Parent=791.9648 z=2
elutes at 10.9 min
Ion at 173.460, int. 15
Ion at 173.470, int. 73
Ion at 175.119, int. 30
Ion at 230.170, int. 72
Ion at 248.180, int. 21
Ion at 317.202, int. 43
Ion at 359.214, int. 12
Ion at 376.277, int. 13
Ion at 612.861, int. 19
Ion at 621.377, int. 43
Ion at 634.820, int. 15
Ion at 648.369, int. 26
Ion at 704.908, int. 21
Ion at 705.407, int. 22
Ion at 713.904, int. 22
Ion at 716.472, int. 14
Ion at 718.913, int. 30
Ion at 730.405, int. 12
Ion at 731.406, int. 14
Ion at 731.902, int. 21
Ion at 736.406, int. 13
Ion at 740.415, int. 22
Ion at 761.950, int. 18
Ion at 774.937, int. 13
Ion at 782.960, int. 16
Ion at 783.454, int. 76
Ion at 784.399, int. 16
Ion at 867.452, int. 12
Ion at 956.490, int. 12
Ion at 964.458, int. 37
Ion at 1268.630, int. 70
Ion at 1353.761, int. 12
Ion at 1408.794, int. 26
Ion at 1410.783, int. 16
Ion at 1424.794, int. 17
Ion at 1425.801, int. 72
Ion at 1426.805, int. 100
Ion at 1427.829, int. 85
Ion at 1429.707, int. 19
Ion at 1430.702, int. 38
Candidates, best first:
#1 (tmt)-EK(tmt)HWQQIR (0.98)
Mods: a TMT 6/10/11-plex tag on the N-terminus and a TMT 6/10/11-plex tag on K2
Molecular formula: C66[13C]8H117N19[15N]2O17
Error: +0.3 ppm
Bond coverage: 5 of 7
Protein: coproporphyrinogen oxidase (CTHT_0005000, G0RY10)
Order taken from the database: W4-Q6
What each peak is:
m/z 175.119: y1
m/z 730.405: y5
m/z 867.452: y6
m/z 612.861: y7++
m/z 359.214: b1
m/z 716.472: b2
m/z 648.369: b6++
m/z 1408.794: b7
m/z 704.908: b7++
m/z 782.960: prec-H2O++
m/z 783.454: prec-NH3++
m/z 230.170: whole tag
m/z 705.407: b7++ isotope

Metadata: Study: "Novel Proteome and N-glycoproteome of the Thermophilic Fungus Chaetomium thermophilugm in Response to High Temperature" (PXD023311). Derived from Thermochaetoides thermophila. Experimental condition: strain: CGMCC 3.17990; material: mycelium; medium: CCM medium; time: 3 days growth; temperature: 30, 50 and 55 °C mixed in one TMT set; fraction: 15. The protease used was trypsin. These are HCD spectra acquired on Q Exactive Plus.